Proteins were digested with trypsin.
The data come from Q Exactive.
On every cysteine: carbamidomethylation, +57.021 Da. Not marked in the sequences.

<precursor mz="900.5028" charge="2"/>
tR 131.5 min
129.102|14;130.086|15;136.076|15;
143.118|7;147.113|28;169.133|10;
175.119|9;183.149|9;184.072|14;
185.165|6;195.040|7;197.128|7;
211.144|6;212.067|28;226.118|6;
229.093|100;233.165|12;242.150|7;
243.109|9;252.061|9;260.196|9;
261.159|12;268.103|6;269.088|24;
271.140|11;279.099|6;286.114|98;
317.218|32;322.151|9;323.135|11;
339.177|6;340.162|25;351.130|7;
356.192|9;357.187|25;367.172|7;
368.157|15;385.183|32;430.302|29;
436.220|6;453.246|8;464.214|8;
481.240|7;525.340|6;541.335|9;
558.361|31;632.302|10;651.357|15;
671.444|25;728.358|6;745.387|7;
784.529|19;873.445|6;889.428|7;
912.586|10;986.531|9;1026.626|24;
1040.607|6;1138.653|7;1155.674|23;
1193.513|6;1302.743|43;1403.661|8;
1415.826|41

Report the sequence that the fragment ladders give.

Given a precursor m/z of 900.5028 and a charge of 2+, the neutral mass equals 1798.991 Da.

Reading the y ions from the C-terminus, with water plus a proton (19.018) as the start:
y1 147.113: +128.095 = K
y2 260.196: +113.083 = L/I
y3 317.218: +57.022 = G
y4 430.302: +113.084 = L/I
y5 558.361: +128.059 = Q
y6 671.444: +113.083 = L/I
y7 784.529: +113.085 = L/I
y8 912.586: +128.057 = Q
y9 1026.626: +114.040 = N
y10 1155.674: +129.048 = E
y11 1302.743: +147.069 = F
y12 1415.826: +113.083 = L/I
Step from the final y ion to the whole peptide (MH+): 384.17 = an unresolved gap

Here is the b series, read from the N-terminus and starting from a proton (1.007):
b2 229.093: +228.086 = a gap that fits M + P, or N + N (order open)
b3 286.114: +57.021 = G
b4 385.183: +99.069 = V

Together the steps give {228.086}GVLFENQLLQLGLK, with each open stretch written as its mass. Each L may be isoleucine.

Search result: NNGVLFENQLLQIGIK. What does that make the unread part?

NN weighs 228.086, for the gap of 228.086.
Whole peptide: calculated 1798.994 Da, measured 1798.991.

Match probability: 0.99
Assigned peaks:
* 147.113 = y1
* 260.196 = y2
* 317.218 = y3
* 430.302 = y4
* 558.361 = y5
* 671.444 = y6
* 784.529 = y7
* 912.586 = y8
* 1026.626 = y9
* 1155.674 = y10
* 1302.743 = y11
* 1415.826 = y12
* 229.093 = b2
* 286.114 = b3
* 385.183 = b4
* 129.102 = y1-H2O
* 130.086 = y1-NH3
* 541.335 = y5-NH3
* 1138.653 = y10-NH3
* 212.067 = b2-NH3
* 268.103 = b3-H2O
* 269.088 = b3-NH3
* 367.172 = b4-H2O
* 368.157 = b4-NH3
* 481.240 = b5-NH3
* 357.187 = a4
* 233.165 = internal LF-CO
* 242.150 = internal QL
* 243.109 = internal NQ
* 261.159 = internal LF
* 271.140 = internal NGV
* 356.192 = internal NQL